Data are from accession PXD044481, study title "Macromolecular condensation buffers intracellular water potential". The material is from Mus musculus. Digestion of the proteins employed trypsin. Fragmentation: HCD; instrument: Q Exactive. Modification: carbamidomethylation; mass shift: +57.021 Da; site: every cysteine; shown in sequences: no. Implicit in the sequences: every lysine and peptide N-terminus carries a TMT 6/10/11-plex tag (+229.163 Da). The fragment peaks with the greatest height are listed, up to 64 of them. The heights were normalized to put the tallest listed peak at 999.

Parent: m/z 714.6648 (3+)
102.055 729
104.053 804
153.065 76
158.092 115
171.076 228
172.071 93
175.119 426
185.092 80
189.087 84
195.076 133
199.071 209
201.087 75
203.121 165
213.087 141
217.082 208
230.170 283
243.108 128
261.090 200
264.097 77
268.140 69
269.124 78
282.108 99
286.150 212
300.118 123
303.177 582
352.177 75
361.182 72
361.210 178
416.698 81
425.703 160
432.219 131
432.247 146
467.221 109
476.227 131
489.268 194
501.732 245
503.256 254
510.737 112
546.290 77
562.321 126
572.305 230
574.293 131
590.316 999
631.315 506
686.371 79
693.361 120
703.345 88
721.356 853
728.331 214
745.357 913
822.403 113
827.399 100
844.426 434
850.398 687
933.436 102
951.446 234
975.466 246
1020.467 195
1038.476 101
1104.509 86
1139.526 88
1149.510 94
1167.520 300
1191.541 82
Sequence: MAGTMETSEMVNGAAEQR - 0.99
Modifications: only the fixed ones | Chemical formula: C82[13C]4H145N24[15N]O32S3 | Theoretical neutral mass: 2140.9754 Da | Mass error: -1.3 ppm | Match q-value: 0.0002 | Observed mass: 2140.973 Da
Matched peaks:
mz,ion
102.055,imm E
104.053,imm M
158.092,y(1)-NH3
171.076,int. TS-H2O
172.071,int. NG
175.119,y(1)
189.087,int. TS
199.071,int. SE-H2O
201.087,int. AE
217.082,int. SE
230.170,whole tag
243.108,int. NGA
261.090,int. ME
286.150,y(2)-NH3
303.177,y(2)
361.210,b(1)
432.219,y(3)
432.247,b(2)
489.268,b(3)
503.256,y(4)
562.321,a(4)
572.305,b(4)-H2O
574.293,y(5)
590.316,b(4)
631.315,y(6)
693.361,a(5)
703.345,b(5)-H2O
721.356,b(5)
728.331,y(7)-NH3
745.357,y(7)
822.403,a(6)
827.399,y(8)-NH3
844.426,y(8)
850.398,b(6)
933.436,b(7)-H2O
951.446,b(7)
975.466,y(9)
1020.467,b(8)-H2O
1038.476,b(8)
1104.509,y(10)
1139.526,a(9)
1149.510,b(9)-H2O
1167.520,b(9)
1191.541,y(11)